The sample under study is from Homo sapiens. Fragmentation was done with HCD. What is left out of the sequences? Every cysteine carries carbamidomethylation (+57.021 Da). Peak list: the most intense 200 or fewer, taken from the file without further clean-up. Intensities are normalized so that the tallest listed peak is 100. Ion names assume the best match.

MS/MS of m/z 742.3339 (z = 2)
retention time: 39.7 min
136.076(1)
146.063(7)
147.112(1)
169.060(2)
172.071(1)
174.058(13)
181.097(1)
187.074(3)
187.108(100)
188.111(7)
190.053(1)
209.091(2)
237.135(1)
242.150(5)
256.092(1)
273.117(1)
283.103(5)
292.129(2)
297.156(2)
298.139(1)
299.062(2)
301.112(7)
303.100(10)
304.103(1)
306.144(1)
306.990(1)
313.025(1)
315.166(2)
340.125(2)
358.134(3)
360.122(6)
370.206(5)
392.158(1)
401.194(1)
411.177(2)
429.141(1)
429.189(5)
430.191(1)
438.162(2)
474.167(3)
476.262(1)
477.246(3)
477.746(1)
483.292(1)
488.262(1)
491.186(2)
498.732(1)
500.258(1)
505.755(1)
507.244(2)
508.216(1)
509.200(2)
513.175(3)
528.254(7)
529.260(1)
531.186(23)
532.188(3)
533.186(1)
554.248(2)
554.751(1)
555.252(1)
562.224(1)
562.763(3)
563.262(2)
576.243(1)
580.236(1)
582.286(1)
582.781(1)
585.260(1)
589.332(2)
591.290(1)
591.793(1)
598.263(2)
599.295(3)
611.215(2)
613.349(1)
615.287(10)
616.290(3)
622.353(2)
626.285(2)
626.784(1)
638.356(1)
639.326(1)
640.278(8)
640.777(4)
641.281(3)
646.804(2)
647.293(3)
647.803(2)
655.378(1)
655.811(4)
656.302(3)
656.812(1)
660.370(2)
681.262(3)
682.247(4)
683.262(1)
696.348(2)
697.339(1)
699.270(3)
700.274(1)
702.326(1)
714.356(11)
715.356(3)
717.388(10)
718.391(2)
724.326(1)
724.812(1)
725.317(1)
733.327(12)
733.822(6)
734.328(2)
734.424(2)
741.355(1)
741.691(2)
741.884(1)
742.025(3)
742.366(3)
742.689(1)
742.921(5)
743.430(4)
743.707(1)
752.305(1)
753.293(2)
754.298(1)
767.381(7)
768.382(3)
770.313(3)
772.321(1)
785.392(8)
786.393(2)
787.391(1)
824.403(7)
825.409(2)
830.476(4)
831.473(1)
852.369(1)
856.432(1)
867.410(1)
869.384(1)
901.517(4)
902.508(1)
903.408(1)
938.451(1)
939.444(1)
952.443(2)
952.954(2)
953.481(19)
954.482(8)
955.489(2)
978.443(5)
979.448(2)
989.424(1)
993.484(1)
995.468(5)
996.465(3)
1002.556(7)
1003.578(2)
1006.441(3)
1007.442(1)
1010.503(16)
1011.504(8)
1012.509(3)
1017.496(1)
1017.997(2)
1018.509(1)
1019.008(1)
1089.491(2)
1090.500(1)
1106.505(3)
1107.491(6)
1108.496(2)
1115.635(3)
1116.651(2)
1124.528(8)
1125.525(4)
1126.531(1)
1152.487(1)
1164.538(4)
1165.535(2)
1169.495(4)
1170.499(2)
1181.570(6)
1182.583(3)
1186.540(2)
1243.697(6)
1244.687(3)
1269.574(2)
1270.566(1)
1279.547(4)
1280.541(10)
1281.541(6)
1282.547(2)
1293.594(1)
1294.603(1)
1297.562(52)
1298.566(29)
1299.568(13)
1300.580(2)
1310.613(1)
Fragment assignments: y2 +PA at 187.108, y3 +Q at 315.166, y5 +HY at 615.287, y6 +V at 714.356, y7 +A at 785.392, y8 +A at 856.432, y9 +P at 953.481, y9(2+) at 477.246, y10 +G at 1010.503, y10(2+) at 505.755, y12 +GN at 1181.570, y12(2+) at 591.290, y13 +E at 1310.613, y13(2+) at 655.811, b1 +[Acetyl]-M at 174.058, b2 +E at 303.100, b3 +G at 360.122, b4 +N at 474.167, b5 +G at 531.186, b7 +PA at 699.270, b8 +A at 770.313, b9 +V at 869.384, b10 +H at 1006.441, b11 +Y at 1169.495, b11(2+) at 585.260, b12 +Q at 1297.562, y3-H2O at 297.156, y3-NH3 at 298.139, y5-NH3 at 598.263, y10-NH3 at 993.484, y12-NH3 at 1164.538, y13-NH3 at 1293.594, y13-H2O(2+) at 646.804, y13-NH3(2+) at 647.293, b5-H2O at 513.175, b6-NH3 at 611.215, b7-H2O at 681.262, b7-NH3 at 682.247, b8-H2O at 752.305, b8-NH3 at 753.293, b12-H2O at 1279.547, b12-NH3 at 1280.541, b12-H2O(2+) at 640.278, a1 at 146.063, a10 at 978.443, a12 at 1269.574, prec-H2O(2+) at 733.327, internal GN at 172.071, internal VH at 237.135, internal AAV at 242.150, internal EGN-H2O at 283.103, internal YQ at 292.129, internal EGN at 301.112, internal EGNG at 358.134, internal HYQ at 429.189, internal PAAVH at 476.262, internal VHYQ at 528.254, internal PAAVHY at 639.326, immonium Y at 136.076, y2 isotope at 188.111, b2 isotope at 304.103, internal HYQ isotope at 430.191, y9(2+) isotope at 477.746, internal VHYQ isotope at 529.260, b5 isotope at 532.188, b5 2nd isotope at 533.186, y12(2+) isotope at 591.793, y5 isotope at 616.290, b12-H2O(2+) isotope at 640.777, b12-H2O(2+) 2nd isotope at 641.281, b7 isotope at 700.274, y6 isotope at 715.356, b8-NH3 isotope at 754.298, y7 isotope at 786.393, y7 2nd isotope at 787.391, y9 isotope at 954.482, y9 2nd isotope at 955.489, a10 isotope at 979.448, b10 isotope at 1007.442, y10 isotope at 1011.504, y10 2nd isotope at 1012.509, y12-NH3 isotope at 1165.535, b11 isotope at 1170.499, y12 isotope at 1182.583, b12-NH3 isotope at 1281.541, b12-NH3 2nd isotope at 1282.547, y13-NH3 isotope at 1294.603, b12 isotope at 1298.566, b12 2nd isotope at 1299.568, b12 3rd isotope at 1300.580
Possible peptides:
#1 [Acetyl]-MEGNGPAAVHYQPA (99%)
Explained intensity: 70% | Source protein: Protein N-terminal glutamine amidohydrolase (NTAQ1, Q96HA8) | Residues: 1-14 | Protein's organism: Homo sapiens | Measured neutral mass: 1482.653 Da | Residues the ladder does not order: P13-A14